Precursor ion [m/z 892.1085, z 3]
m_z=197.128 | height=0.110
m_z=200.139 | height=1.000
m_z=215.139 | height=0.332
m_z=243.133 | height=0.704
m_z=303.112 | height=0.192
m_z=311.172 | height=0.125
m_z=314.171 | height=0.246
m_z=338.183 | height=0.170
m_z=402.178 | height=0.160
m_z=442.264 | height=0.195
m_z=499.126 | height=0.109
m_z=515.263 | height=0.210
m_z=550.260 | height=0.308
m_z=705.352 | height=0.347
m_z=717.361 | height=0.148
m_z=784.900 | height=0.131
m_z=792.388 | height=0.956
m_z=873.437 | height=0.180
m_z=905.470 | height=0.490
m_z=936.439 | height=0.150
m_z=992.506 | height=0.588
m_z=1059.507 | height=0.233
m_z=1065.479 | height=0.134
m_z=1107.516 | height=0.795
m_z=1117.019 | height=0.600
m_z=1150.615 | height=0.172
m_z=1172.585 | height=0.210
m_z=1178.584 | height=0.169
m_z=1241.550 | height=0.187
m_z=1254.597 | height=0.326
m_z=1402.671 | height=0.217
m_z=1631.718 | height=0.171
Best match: IEAKPVYNKDDFFDSLSSNTIDR [probable]
Elemental formula: C118H180N30O41 | Monoisotopic mass: 2673.2922 Da | Precursor mass error: +4.3 ppm | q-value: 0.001 | Residues whose order the peaks leave open: I1-E2, P5-K9, D10-F12, S18-R23
Fragment annotation: [(705.352, "y(6)+"), (792.388, "y(7)+ +S"), (905.470, "y(8)+ +L"), (992.506, "y(9)+ +S"), (1107.516, "y(10)+ +D"), (1254.597, "y(11)+ +F"), (1631.718, "y(14)+ +DDF"), (1117.019, "y(19)++"), (243.133, "b(2)+ +IE"), (314.171, "b(3)+ +A"), (442.264, "b(4)+ +K"), (215.139, "a(2)+"), (197.128, "internal PV"), (200.139, "internal AK"), (717.361, "internal PVYNKD")]

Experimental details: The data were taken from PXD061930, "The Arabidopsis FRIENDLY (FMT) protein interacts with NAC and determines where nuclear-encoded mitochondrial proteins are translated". Source organism: Arabidopsis thaliana. The sample: material: seedlings; time: 8 days growth, 6 h biotin labelling; medium: liquid medium; extract: streptavidin-purified biotinylated proteins, on-bead trypsin digest. Digestion protease: trypsin. Acquisition instrument: Q Exactive Plus.